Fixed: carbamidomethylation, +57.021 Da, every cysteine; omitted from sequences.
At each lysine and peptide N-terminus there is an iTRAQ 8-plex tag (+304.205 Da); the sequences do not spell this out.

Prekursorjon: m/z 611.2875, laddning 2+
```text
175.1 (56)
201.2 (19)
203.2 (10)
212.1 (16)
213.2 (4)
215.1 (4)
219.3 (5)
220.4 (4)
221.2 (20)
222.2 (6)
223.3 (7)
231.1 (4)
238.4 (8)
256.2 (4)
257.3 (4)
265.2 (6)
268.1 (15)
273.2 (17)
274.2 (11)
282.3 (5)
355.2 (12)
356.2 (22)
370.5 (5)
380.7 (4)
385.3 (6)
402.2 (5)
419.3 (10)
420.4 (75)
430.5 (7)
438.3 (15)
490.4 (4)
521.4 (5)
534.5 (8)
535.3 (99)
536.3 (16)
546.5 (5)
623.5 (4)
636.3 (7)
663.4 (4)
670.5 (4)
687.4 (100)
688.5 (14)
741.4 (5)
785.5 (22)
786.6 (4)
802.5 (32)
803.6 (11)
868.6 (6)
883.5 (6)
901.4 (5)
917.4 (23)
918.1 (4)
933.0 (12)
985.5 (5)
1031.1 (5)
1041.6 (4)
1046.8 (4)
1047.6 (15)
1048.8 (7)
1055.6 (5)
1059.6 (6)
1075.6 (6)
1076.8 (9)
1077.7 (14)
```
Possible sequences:
#1 DDSYFDR (80%)
#2 anything else (20%)
Measured neutral mass: 1220.560 Da
Assigned peaks:
```text
175.1 (56) <y1>
201.2 (19) <?>
203.2 (10) <?>
212.1 (16) <?>
213.2 (4) <?>
215.1 (4) <?>
219.3 (5) <?>
220.4 (4) <?>
221.2 (20) <?>
222.2 (6) <?>
223.3 (7) <?>
231.1 (4) <?>
238.4 (8) <?>
256.2 (4) <?>
257.3 (4) <?>
265.2 (6) <?>
268.1 (15) <?>
273.2 (17) <y2-NH3>
274.2 (11) <?>
282.3 (5) <?>
355.2 (12) <?>
356.2 (22) <?>
370.5 (5) <?>
380.7 (4) <?>
385.3 (6) <?>
402.2 (5) <?>
419.3 (10) <y3-H2O>
420.4 (75) <b1>
430.5 (7) <?>
438.3 (15) <?>
490.4 (4) <?>
521.4 (5) <?>
534.5 (8) <?>
535.3 (99) <b2>
536.3 (16) <b2 13C>
546.5 (5) <?>
623.5 (4) <?>
636.3 (7) <?>
663.4 (4) <?>
670.5 (4) <?>
687.4 (100) <y5>
688.5 (14) <y5 13C>
741.4 (5) <?>
785.5 (22) <b4>
786.6 (4) <b4 13C>
802.5 (32) <y6>
803.6 (11) <y6 13C>
868.6 (6) <?>
883.5 (6) <?>
901.4 (5) <?>
917.4 (23) <?>
918.1 (4) <?>
933.0 (12) <?>
985.5 (5) <?>
1031.1 (5) <?>
1041.6 (4) <?>
1046.8 (4) <?>
1047.6 (15) <b6>
1048.8 (7) <?>
1055.6 (5) <?>
1059.6 (6) <?>
1075.6 (6) <?>
1076.8 (9) <?>
1077.7 (14) <?>
```

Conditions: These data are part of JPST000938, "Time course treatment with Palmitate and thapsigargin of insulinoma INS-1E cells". Species sampled: Rattus rattus. The proteins had been digested by trypsin. MS2 spectra: CID, acquired on LTQ Orbitrap Velos. Low-resolution MS/MS; allow 0.5 m/z on fragment masses.